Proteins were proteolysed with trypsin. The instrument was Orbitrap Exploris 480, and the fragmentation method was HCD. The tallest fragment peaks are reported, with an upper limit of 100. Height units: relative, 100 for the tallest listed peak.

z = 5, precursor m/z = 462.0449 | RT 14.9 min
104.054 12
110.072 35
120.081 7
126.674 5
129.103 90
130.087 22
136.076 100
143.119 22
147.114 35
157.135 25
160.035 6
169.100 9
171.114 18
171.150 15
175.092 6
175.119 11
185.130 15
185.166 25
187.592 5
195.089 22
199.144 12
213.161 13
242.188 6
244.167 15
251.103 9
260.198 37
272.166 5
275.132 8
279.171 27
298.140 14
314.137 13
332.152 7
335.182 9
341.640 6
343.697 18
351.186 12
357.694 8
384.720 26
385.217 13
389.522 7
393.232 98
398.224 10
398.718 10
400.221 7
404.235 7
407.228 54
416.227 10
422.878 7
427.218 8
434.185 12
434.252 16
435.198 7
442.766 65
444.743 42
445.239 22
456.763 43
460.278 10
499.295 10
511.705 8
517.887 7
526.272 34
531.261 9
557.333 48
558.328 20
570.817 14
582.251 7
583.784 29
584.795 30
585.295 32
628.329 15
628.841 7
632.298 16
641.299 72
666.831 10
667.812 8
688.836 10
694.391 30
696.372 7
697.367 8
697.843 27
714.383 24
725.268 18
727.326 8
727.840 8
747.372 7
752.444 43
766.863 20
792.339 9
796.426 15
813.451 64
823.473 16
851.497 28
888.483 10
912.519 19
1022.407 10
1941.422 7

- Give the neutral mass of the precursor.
  The neutral mass is 2305.188 Da, from (m/z − 1.00728) × 5.

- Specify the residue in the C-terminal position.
  K, lysine.

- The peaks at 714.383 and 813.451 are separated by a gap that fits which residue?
  Peak-to-peak difference 99.068; matches valine (V), residue mass 99.068.

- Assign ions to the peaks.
  y1 at 147.114, y2 at 260.198, y4 at 460.278, y5 at 557.333, y5++ at 279.171, y6 at 694.391, y7++ at 416.227, y8 at 888.483, y8++ at 444.743, y9++ at 526.272, y9+++ at 351.186, y10++ at 583.784, y10+++ at 389.522, y11++ at 641.299, y12++ at 697.843, y13++ at 747.372, b7 at 714.383, b7++ at 357.694, b8 at 813.451, b8++ at 407.228, b9 at 912.519, b9++ at 456.763, b11++ at 570.817, b12++ at 628.329, y1-H2O at 129.103, y1-NH3 at 130.087, y2-H2O at 242.188, y11-H2O++ at 632.298, y12-H2O++ at 688.836, b2-NH3 at 169.100, b3-NH3 at 298.140, b7-H2O at 696.372, b8-NH3 at 796.426, b8-H2O++ at 398.224, b8-NH3++ at 398.718, int VV-CO at 171.150, int VI-CO at 185.166, int GH at 195.089, int VV at 199.144, int VI at 213.161, int KDGV at 400.221, int HPAE at 435.198, imm. H at 110.072, imm. Y at 136.076

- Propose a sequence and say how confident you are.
  KGEKDGVVVIDDYGHHPAEIK
Confidence in the match: confident

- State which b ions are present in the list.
  b7, b8, b9, b11 and b12.

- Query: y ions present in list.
  y1, y2, y4, y5, y6, y7, y8, y9, y10, y11, y12 and y13.